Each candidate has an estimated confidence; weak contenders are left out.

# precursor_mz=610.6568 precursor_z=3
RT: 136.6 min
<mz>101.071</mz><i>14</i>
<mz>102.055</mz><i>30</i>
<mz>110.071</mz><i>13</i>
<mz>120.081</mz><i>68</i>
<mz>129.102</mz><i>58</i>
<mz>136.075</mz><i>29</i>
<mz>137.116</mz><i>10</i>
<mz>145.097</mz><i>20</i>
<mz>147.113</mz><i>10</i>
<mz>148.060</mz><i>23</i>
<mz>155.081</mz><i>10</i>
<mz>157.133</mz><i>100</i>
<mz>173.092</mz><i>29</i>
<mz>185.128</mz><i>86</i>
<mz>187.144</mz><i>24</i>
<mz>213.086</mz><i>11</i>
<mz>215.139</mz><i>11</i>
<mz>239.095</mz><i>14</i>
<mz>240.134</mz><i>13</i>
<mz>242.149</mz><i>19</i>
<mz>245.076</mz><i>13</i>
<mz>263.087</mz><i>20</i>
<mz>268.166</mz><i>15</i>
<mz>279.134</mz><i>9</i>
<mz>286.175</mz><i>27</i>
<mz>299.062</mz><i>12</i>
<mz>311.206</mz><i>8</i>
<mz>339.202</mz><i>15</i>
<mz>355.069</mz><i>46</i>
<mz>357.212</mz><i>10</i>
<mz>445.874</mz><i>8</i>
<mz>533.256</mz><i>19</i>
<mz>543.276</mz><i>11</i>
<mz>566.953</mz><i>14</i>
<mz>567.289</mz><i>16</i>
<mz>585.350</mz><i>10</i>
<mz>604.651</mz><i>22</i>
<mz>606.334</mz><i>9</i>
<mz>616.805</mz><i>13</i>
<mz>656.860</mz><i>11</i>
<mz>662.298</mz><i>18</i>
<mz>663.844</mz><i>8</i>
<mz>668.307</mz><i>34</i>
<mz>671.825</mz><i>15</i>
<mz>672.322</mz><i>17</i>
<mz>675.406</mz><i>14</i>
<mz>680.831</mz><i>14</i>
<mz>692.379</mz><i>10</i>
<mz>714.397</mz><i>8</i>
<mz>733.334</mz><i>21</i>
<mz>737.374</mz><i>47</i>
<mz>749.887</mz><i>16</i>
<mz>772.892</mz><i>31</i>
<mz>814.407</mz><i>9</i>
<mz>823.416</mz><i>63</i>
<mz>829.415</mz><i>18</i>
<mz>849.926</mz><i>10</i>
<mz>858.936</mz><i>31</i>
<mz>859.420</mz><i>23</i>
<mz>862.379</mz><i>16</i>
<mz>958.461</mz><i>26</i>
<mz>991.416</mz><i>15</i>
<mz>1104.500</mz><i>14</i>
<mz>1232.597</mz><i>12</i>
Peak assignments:
  148.060 y1 +E
  263.087 y2 +D
  533.256 y5 +KAA
  662.298 y6 +E
  733.334 y7 +A
  862.379 y8 +E
  991.416 y9 +E
  1104.500 y10 +L
  1232.597 y11 +K
  616.805 y11++
  680.831 y12++ +Q
  737.374 y13++ +L
  772.892 y14++ +A
  823.416 y15++ +T
  858.936 y16++ +A
  185.128 b2 +LA
  286.175 b3 +T
  357.212 b4 +A
  245.076 y2-H2O
  671.825 y12-H2O++
  672.322 y12-NH3++
  814.407 y15-H2O++
  849.926 y16-H2O++
  268.166 b3-H2O
  339.202 b4-H2O
  157.133 a2
  604.651 precursor-H2O+++
  145.097 internal AT-CO
  155.081 internal AT-H2O
  173.092 internal AT
  242.149 internal LQ
  101.071 Imm-Q
  102.055 Imm-E
Peptide: LATALQKLEEAEKAADE
Chance of being right: 99%
Modified residues: none
Chemical formula: C78H132N20O30
Precursor error: +3.7 ppm
Neutral mass: 1828.949 Da
Residues the ladder does not order: K13-A15

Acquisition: The material is from Homo sapiens. Recorded for this sample: material: prostate tissue (FFPE radical prostatectomy); extract: whole cell protein extract, SAX fractionated; method: Super-SILAC spike-in reference, Q Exactive. MS2 fragmentation method: HCD.